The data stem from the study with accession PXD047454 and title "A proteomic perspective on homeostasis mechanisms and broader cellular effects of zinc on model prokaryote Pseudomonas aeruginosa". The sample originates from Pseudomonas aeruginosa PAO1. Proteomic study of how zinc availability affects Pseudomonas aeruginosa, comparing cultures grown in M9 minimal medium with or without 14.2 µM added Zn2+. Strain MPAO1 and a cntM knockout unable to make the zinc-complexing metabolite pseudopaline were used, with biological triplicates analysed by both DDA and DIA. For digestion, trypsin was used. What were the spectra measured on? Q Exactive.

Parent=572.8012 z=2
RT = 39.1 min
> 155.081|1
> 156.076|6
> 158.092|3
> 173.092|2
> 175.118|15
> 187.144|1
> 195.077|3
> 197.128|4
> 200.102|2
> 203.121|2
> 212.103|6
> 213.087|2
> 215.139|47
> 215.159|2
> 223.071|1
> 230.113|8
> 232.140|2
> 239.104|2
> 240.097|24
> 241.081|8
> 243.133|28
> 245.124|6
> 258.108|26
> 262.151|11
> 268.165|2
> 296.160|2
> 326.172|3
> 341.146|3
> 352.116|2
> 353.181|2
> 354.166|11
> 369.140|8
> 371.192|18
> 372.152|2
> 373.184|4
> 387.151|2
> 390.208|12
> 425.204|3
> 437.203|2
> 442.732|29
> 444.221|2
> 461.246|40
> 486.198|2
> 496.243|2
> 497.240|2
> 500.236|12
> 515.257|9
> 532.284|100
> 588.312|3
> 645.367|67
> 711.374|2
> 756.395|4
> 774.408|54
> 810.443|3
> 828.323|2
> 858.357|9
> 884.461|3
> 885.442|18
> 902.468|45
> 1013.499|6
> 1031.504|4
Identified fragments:
175.118,y1
262.151,y2
390.208,y3
461.246,y4
532.284,y5
645.367,y6
774.408,y7
902.468,y8
1031.504,y9
243.133,b2
371.192,b3
500.236,b4
158.092,y1-NH3
245.124,y2-NH3
373.184,y3-NH3
444.221,y4-NH3
515.257,y5-NH3
756.395,y7-H2O
884.461,y8-H2O
885.442,y8-NH3
442.732,y8-H2O^2+
1013.499,y9-H2O
353.181,b3-H2O
354.166,b3-NH3
215.139,a2
200.102,int(AQ)
230.113,int(EQ-CO)
240.097,int(EQ-H2O)
258.108,int(EQ)
369.140,int(EQE-H2O)
387.151,int(EQE)
Assignment: LEQEIAAQSR, near certain
Molecular formula: C47H81N15O18
Theoretical neutral mass: 1143.5884 Da
Share of listed intensity explained: 88%
Bonds covered: 9 of 9
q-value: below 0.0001
Protein: Haem-oxygenase-associated N-terminal helices domain-containing protein (PA3518, Q9HY91)